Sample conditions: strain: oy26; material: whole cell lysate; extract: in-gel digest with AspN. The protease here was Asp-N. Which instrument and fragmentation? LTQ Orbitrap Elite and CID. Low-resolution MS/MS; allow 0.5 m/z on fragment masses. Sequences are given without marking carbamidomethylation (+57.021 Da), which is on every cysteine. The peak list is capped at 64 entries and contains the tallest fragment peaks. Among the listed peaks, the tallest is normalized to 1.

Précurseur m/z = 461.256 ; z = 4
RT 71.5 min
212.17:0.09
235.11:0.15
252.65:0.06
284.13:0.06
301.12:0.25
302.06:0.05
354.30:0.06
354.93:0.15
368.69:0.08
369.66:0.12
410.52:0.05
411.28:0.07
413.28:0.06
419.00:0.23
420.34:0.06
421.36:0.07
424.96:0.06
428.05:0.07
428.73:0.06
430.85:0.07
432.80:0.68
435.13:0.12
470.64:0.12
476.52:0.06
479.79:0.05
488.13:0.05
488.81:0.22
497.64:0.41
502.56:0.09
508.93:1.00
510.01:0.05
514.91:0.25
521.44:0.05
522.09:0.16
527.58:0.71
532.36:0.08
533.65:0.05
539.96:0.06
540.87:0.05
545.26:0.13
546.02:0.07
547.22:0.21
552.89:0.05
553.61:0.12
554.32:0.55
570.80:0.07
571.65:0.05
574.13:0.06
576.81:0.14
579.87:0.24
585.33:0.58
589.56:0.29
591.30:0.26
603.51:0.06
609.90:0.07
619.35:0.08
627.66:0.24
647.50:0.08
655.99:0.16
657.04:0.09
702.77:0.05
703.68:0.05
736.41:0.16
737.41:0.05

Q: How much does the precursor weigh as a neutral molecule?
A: That works out to 1840.995 Da: (m/z − 1.00728) × 4.

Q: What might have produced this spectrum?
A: DFRIGFIEKAVKHPNA (prob. 99%)

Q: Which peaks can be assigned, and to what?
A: 235.11 (a2); 301.12 (y3); 369.66 (y10(3+) or b9(3+)); 432.80 (y8(2+)); 497.64 (y9(2+)); 514.91 (b13(3+)); 527.58 (y14(3+)); 532.36 (b4); 585.33 (b15(3+)); 589.56 (b10(2+)); 627.66 (y11(2+)); 655.99 (y12(2+)); 736.41 (y7 or b6)

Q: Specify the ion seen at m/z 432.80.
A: The peak at m/z 432.80 is y8(2+): the last 8 residues (KAVKHPNA), charge 2+.

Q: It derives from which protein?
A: tRNA-aminoacylation cofactor arc1 (SPAC30C2.04, Q9P6K7), residues 283 to 298.

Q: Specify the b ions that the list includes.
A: b4, b10, b13 and b15.

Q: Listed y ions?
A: y3, y8, y9, y11, y12 and y14.